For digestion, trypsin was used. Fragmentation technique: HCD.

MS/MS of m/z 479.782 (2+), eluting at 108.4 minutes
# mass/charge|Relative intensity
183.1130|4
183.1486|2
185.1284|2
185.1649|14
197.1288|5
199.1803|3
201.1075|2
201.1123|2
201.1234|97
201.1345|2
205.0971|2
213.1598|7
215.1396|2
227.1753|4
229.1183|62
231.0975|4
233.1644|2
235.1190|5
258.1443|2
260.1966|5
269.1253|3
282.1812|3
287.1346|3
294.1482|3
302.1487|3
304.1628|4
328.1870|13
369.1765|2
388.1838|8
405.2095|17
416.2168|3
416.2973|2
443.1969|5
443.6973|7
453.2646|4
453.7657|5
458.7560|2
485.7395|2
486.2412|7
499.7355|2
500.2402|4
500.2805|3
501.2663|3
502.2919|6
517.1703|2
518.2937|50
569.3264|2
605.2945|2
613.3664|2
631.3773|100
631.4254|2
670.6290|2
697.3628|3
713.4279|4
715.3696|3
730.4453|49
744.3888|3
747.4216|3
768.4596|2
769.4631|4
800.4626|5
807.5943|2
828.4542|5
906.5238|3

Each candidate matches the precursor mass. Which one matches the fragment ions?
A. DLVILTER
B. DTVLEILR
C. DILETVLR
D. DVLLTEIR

Answer: A
Number of matched b and y ions: 7 for A, 0 for B, 2 for C and 3 for D.

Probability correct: 99%
Labelled peaks: y2 at 304.1628, y3 at 405.2095, y4 at 518.2937, y5 at 631.3773, y6 at 730.4453, b2 at 229.1183, b3 at 328.1870, y2-NH3 at 287.1346, y3-NH3 at 388.1838, y4-H2O at 500.2805, y4-NH3 at 501.2663, y5-H2O at 613.3664, a2 at 201.1234, internal-LV-CO at 185.1649, internal-LT-H2O at 197.1288, internal-IL-CO at 199.1803, internal-LV at 213.1598, internal-LT at 215.1396, internal-IL at 227.1753, internal-TE at 231.0975